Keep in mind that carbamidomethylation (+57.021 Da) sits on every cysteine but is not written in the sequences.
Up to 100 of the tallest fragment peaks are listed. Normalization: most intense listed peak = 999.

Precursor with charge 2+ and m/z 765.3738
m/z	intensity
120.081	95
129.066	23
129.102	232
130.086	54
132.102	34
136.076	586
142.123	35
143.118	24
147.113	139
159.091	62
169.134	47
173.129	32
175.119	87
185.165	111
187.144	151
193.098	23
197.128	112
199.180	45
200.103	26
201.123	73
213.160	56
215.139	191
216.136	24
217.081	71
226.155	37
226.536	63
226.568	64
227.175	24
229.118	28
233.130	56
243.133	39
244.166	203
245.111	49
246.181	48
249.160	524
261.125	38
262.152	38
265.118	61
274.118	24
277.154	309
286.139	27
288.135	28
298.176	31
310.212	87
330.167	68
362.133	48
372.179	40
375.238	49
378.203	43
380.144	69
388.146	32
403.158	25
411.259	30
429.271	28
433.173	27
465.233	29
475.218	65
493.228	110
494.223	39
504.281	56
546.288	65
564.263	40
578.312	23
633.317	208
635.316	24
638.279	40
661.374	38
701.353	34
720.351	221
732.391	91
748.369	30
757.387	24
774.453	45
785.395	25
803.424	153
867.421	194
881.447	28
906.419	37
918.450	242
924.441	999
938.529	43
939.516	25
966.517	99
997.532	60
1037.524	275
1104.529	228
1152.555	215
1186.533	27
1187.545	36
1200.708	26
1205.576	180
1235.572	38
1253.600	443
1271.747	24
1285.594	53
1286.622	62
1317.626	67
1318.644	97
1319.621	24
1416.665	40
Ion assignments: {"175.12": "y1", "262.15": "y2", "375.24": "y3", "504.28": "y4", "633.32": "y5", "720.35": "y6", "867.42": "y7", "924.44": "y8", "1037.52": "y9", "1152.56": "y10", "1253.60": "y11", "1416.67": "y12", "277.15": "b2", "378.20": "b3", "493.23": "b4", "475.22": "b4-H2O", "249.16": "a2", "465.23": "a4", "173.13": "int(LS-CO)", "201.12": "int(LS)", "215.14": "int(EL-CO)", "217.08": "int(TD)", "229.12": "int(DI)", "243.13": "int(EL)", "265.12": "int(YT)", "286.14": "int(DIG)", "330.17": "int(TDI)", "362.13": "int(YTD-H2O)", "372.18": "int(EEL)", "380.14": "int(YTD)", "120.08": "Imm-F", "136.08": "Imm-Y"}
Call: LYTDIGFSEELSR, very high
Modified residues: none
Formula: C68H104N16O24
Monoisotopic mass: 1528.7409 Da
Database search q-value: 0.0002
Protein: DUF2520 domain-containing protein (Ferpe_1613, H9UDS9)
Protein's organism: Fervidobacterium pennivorans
Order not fixed by the main ion series: none

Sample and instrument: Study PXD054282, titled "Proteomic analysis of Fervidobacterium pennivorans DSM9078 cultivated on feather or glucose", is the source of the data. The biological source of the sample is Fervidobacterium pennivorans DSM 9078. Experimental condition: strain: DSM 9078; genome: CP003260. The proteins were cleaved with trypsin. Data acquired on Orbitrap Exploris 480.